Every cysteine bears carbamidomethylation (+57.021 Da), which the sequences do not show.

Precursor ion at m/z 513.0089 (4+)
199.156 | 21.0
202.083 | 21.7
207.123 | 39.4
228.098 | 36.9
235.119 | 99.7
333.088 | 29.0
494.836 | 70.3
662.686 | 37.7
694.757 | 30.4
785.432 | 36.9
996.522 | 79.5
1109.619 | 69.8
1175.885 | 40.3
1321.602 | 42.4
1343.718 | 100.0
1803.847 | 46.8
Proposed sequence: SGTASGGSTPHLGGPGPGRPSSK - tentative, 60%
Observed mass: 2048.006 Da
Annotated peaks: 785.432: y8; 996.522: y11; 1109.619: y12; 1343.718: y14; 1321.602: b16; 228.098: b3-H2O; 202.083: internal-SGG; 207.123: internal-PH-CO; 235.119: internal-PH

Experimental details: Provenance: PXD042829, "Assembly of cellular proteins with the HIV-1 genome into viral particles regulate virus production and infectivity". The biological source of the sample is Homo sapiens. The sample: strain: Jurkat Flp-In T-REx; material: GFP-trap immunoprecipitate from cell lysate. Cleavage enzyme: trypsin. The peptides were measured on Q Exactive. Multiply charged fragments may be listed at their singly charged m/z, since the data were charge-deconvoluted.